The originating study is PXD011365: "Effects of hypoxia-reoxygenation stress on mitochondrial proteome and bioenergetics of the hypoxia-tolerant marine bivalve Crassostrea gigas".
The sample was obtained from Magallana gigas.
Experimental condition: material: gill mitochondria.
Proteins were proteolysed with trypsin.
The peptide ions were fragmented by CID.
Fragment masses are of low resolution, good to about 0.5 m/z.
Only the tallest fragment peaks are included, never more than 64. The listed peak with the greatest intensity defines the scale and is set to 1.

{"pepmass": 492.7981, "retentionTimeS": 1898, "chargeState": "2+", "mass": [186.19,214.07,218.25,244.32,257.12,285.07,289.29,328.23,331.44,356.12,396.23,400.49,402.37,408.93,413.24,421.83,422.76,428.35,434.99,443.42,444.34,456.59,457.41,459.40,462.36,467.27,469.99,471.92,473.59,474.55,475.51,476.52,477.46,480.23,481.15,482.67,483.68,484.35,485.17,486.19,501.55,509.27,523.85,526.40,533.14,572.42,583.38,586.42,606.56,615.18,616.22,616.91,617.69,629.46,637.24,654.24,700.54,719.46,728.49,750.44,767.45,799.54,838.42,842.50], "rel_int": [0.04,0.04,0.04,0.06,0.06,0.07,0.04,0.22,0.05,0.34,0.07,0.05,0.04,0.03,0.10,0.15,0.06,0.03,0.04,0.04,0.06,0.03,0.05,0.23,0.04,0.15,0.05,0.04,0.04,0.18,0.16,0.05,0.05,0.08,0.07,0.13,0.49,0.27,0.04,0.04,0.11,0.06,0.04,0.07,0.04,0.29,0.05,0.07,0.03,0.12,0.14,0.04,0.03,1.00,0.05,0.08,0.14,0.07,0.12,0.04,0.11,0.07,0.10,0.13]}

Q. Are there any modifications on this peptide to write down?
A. No, none to report.

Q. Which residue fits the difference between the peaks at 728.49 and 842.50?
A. The peaks are 114.01 apart, matching asparagine (N) with residue mass 114.04.

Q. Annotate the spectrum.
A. y2 218.25 | b3 257.12 | a4 328.23 | b4 356.12 | b5-17 396.23 | b5 413.24 | y9^2+ 421.83 | y4 444.34 | b6-17 467.27 | p-18^2+ 483.68 | y6 572.42 | y7 629.46 | b8 654.24 | y8 728.49 | b9-17 750.44 | b9 767.45 | b10 838.42 | y9 842.50

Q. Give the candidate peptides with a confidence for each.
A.
1) AANVGAGLIAK, confident

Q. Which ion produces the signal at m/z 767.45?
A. The ion at m/z 767.45 is b9, corresponding to the first 9 residues (AANVGAGLI), charge 1+.

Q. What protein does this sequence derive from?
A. Long-chain-fatty-acid--CoA ligase (CGI_10007209, K1PUL2), residues 223 to 233 (not unique: other genes encoding it, 8).